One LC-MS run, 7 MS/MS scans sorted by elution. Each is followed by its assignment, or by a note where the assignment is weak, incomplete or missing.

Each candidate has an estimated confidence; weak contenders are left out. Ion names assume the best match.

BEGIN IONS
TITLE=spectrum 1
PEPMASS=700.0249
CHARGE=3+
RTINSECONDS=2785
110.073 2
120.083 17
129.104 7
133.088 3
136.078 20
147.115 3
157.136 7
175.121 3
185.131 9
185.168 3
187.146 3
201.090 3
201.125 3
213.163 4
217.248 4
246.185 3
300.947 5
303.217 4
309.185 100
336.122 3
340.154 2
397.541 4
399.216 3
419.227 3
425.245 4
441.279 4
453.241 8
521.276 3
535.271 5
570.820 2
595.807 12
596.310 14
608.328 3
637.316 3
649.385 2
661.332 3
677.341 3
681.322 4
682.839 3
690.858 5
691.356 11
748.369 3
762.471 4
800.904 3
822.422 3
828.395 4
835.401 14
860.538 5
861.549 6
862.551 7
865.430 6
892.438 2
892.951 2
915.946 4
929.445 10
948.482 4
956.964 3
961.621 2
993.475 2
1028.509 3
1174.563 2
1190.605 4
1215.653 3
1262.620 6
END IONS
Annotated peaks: H immonium at 110.073, F immonium at 120.083, Y immonium at 136.078, a2 at 157.136, y1 at 175.121, b2 at 185.131, b9²⁺ at 535.271, y6 at 681.322, y7 at 828.395, y15²⁺ at 892.438, y8 at 929.445, y16²⁺ at 956.964, y9 at 1028.509, y11 at 1262.620
Peptide: IAETEKYPHVTFFMNGGR with an M+1 precursor, probable
Calculated mass: 2096.0149 Da
Bond coverage: 8 of 17

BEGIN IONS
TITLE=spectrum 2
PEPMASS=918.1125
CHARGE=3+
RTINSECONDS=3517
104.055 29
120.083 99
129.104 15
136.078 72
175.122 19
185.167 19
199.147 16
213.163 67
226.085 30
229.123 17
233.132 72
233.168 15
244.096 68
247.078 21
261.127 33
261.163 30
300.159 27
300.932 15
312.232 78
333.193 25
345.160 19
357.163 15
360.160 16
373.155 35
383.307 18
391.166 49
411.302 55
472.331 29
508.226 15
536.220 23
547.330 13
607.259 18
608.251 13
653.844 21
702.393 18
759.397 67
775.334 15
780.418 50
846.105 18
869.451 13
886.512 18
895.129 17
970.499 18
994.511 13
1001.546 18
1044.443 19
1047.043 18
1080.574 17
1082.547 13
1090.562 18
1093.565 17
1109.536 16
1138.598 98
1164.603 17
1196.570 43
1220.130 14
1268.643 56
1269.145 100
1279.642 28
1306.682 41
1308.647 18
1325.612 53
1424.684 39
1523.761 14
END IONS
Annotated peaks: M immonium at 104.055, y1-H2O at 129.104, Y immonium at 136.078, y5 at 702.393, b6 at 775.334, y7 at 886.512, y8 at 1001.546, b9 at 1044.443, y9 at 1164.603, y20²⁺ at 1196.570, y10 at 1279.642
Peptide: MPMQTWGPDLSDIDYDALTYYKK with an M+1 precursor, probable
Calculated mass: 2750.2608 Da
Bond coverage: 8 of 22

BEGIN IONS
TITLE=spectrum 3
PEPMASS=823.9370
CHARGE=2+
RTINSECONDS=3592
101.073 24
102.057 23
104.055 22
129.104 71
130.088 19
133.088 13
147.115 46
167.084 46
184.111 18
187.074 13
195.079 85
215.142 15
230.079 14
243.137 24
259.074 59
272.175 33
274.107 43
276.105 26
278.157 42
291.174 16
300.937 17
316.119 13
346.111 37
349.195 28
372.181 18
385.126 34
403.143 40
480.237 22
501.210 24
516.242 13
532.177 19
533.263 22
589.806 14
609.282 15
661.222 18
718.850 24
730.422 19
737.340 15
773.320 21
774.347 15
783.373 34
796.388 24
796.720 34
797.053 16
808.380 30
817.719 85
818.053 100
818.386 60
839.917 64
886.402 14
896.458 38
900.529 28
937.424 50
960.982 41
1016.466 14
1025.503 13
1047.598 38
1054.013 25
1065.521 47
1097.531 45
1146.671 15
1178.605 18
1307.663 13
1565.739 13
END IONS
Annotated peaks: E immonium at 102.057, y1-H2O at 129.104, y1-NH3 at 130.088, y1 at 147.115, b2 at 230.079, y8 at 730.422, y10 at 900.529, y11 at 1047.598, y12 at 1146.671
Peptide: N[Deamidated]NEAAVFGIGGLGEIGK, uncertain or NN[Deamidated]EAAVFGIGGLGEIGK, outside chance
Same sequence; the site is what is uncertain.

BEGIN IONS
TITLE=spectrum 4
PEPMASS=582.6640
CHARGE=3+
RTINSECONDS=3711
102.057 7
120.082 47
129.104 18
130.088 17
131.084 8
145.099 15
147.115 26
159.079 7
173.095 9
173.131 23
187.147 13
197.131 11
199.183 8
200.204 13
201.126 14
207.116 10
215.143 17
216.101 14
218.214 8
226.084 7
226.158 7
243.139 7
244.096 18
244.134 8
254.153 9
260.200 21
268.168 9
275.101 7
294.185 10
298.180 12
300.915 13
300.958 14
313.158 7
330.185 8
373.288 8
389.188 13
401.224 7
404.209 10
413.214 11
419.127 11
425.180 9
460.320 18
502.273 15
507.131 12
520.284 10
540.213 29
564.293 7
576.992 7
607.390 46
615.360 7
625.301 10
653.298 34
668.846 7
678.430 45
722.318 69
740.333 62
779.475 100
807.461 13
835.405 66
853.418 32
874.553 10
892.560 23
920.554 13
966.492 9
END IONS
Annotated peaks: E immonium at 102.057, F immonium at 120.082, y1-H2O at 129.104, y1-NH3 at 130.088, a2 at 131.084, int. TA-CO at 145.099, y1 at 147.115, b2 at 159.079, int. TA at 173.095, int. IS-CO at 173.131, y3²⁺ at 187.147, int. LT-H2O at 197.131, int. IS at 201.126, int. LT at 215.143, y2 at 260.200, y3 at 373.288, b4 at 425.180, y4 at 460.320, b5 at 540.213, y5 at 607.390, a6 at 625.301, b6 at 653.298, y6 at 678.430, b7-H2O at 722.318, b7 at 740.333, y7 at 779.475, b8-H2O at 835.405, b8 at 853.418, y8-H2O at 874.553, y8 at 892.560, b9 at 966.492
Peptide: SAEHDISILTAFSIIK with an M+1 precursor, secure
Calculated mass: 1743.9407 Da
Bond coverage: 13 of 15

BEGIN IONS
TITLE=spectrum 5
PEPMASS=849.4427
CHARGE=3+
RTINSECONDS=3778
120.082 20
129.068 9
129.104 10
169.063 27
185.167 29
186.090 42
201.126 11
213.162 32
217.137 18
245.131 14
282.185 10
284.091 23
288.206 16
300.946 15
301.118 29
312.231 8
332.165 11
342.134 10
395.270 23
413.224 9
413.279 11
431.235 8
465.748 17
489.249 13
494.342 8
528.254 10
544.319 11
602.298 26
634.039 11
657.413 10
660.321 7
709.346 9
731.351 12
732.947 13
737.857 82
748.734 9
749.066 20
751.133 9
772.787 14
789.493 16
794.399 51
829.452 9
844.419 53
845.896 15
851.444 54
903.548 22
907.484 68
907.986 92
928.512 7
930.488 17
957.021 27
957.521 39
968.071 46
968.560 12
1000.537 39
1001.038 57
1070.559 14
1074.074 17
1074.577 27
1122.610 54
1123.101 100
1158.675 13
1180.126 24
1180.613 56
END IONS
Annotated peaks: F immonium at 120.082, b2-NH3 at 169.063, b2 at 186.090, b3-NH3 at 284.091, b3 at 301.118, int. PFS at 332.165, int. SVLL at 413.279, int. PFSV at 431.235, y8²⁺ at 465.748, y4 at 489.249, int. PFSVL at 544.319, y11²⁺ at 602.298, y13²⁺ at 709.346, b7 at 731.351, y14²⁺ at 737.857, y21³⁺ at 748.734, y21³⁺ M+1 at 749.066, y15²⁺ at 794.399, y17²⁺ at 907.484, y17²⁺ M+1 at 907.986, y8 at 930.488, y18²⁺ at 957.021, b9 at 957.521, y19²⁺ at 1000.537, y19²⁺ M+1 at 1001.038, y20²⁺ at 1074.074, y20²⁺ M+1 at 1074.577
Peptide: GQDPFSVLLLGVDTGDLGRDEQGR with an M+2 precursor, secure
Calculated mass: 2543.2616 Da
Bond coverage: 12 of 23

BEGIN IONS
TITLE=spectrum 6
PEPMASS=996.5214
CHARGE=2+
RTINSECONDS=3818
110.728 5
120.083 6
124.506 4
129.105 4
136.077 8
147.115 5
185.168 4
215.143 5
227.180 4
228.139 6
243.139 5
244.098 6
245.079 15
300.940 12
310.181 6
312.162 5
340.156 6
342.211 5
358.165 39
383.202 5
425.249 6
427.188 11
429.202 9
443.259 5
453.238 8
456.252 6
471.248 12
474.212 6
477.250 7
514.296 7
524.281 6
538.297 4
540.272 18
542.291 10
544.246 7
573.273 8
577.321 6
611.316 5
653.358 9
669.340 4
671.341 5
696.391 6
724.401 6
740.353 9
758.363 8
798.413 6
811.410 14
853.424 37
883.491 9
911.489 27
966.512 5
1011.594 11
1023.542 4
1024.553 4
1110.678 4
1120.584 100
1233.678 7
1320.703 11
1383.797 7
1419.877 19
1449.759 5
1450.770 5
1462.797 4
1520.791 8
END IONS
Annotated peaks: y1-H2O at 129.105, Y immonium at 136.077, y1 at 147.115, int. LI at 227.180, b2 at 245.079, y2 at 310.181, b3-H2O at 340.156, int. DLI at 342.211, b3 at 358.165, a4 at 443.259, b4-H2O at 453.238, b4 at 471.248, a5 at 514.296, b5-H2O at 524.281, y4 at 538.297, b5 at 542.291, y5 at 669.340, b6 at 671.341, b7-H2O at 740.353, b7 at 758.363, y7 at 853.424, y8 at 966.512, y9 at 1023.542, y9 M+1 at 1024.553, y10 at 1120.584, y11 at 1233.678, y12 at 1320.703, y13 at 1449.759, y13 M+1 at 1450.770, y14 at 1520.791
Peptide: EDLIAESLPGLPSMLDYK with an M+1 precursor, secure
Calculated mass: 1989.9969 Da
Bond coverage: 14 of 17

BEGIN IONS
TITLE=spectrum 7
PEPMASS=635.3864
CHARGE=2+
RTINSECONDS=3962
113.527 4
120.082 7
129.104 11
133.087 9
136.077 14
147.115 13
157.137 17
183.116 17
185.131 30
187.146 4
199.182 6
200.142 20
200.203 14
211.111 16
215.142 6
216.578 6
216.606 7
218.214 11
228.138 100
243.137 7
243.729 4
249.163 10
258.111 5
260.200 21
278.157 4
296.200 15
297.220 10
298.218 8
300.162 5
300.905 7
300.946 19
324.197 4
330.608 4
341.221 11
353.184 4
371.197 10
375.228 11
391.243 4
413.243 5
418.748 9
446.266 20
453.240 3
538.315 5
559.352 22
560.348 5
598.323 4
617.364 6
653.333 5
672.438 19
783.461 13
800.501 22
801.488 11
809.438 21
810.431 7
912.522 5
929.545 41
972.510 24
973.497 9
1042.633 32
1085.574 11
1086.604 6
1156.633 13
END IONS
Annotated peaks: y1-H2O at 129.104, y1 at 147.115, int. IA-CO at 157.137, int. IA at 185.131, a2 at 200.142, b2-NH3 at 211.111, int. IE-CO at 215.142, b2 at 228.138, int. IE at 243.137, int. EQ at 258.111, y2 at 260.200, int. IIA at 298.218, int. IAD at 300.162, b3-NH3 at 324.197, b3 at 341.221, int. IEQ-H2O at 353.184, int. IEQ at 371.197, y3 at 375.228, int. IIAD at 413.243, y4 at 446.266, b4-NH3 at 453.240, y5 at 559.352, b5 at 598.323, y6 at 672.438, y7-NH3 at 783.461, y7 at 800.501, y8-NH3 at 912.522, y8 at 929.545, y9 at 1042.633
Peptide: LNIEQIIADLK, secure
Calculated mass: 1268.7340 Da
Bond coverage: 9 of 10

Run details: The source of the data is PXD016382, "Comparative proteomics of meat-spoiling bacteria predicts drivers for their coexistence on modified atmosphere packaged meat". Experimental condition: material: bacterial cells; medium: meat simulation medium; time: exponential growth phase. The peptides result from digestion with trypsin. The spectra come from Q Exactive HF-X, and fragmentation was by HCD.